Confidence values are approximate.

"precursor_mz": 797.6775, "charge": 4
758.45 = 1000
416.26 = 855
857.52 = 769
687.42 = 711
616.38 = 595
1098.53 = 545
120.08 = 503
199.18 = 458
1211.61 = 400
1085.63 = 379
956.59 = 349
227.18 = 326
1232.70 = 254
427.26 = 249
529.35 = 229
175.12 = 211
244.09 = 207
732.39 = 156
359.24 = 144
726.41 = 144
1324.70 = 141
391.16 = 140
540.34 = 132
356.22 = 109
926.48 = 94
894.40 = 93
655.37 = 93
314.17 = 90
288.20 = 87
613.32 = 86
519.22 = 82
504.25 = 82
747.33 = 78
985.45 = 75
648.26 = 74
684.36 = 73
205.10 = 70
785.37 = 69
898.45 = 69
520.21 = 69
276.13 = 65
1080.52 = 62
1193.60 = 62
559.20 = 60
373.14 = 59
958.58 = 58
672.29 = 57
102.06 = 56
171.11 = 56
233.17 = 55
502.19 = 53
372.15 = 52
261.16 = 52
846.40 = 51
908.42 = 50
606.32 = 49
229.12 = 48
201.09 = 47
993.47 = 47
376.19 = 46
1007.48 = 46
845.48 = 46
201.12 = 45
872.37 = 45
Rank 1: LIEALDAAEGDLLLFGADQFEVVAASLGALR [secure]
PTMs: none; Formula: C144H231N35O46; Calculated monoisotopic mass: 3186.6812 Da; Error: -0.1 ppm; Share of listed intensity explained: 87%; Source protein: Aspartate--tRNA(Asp/Asn) ligase (aspS, O32038); Protein's organism: Bacillus subtilis; Precursor neutral mass: 3186.681 Da
Peak labels:
| m/z | ion |
|---|---|
| 758.45 | y8 |
| 416.26 | y4 |
| 857.52 | y9 |
| 687.42 | y7 |
| 616.38 | y6 |
| 1098.53 | b11 |
| 120.08 | immonium F |
| 199.18 | a2 |
| 1211.61 | b12 |
| 1085.63 | y11 |
| 956.59 | y10 |
| 227.18 | b2 |
| 1232.70 | y12 |
| 427.26 | b4 |
| 529.35 | y5 |
| 175.12 | y1 |
| 244.09 | int. DQ |
| 359.24 | y3 |
| 726.41 | b7 |
| 1324.70 | b13 |
| 391.16 | int. DQF |
| 540.34 | b5 |
| 356.22 | b3 |
| 926.48 | b9 |
| 655.37 | b6 |
| 314.17 | int. IEA |
| 288.20 | y2 |
| 504.25 | int. QFEV |
| 205.10 | int. FG |
| 276.13 | int. QF |
| 1080.52 | b11-H2O |
| 1193.60 | b12-H2O |
| 373.14 | int. AEGD |
| 102.06 | immonium E |
| 171.11 | int. VA |
| 233.17 | int. LF-CO |
| 372.15 | int. GADQ |
| 261.16 | int. LF |
| 229.12 | int. LD |
| 201.09 | int. EA |
| 376.19 | int. FEV |
| 201.12 | int. SL |

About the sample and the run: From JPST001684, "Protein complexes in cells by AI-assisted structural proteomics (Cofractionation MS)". Derived from Bacillus subtilis subsp. subtilis str. 168. Sample conditions: strain: 168. Digestion was done with trypsin. The spectra were recorded on Q Exactive.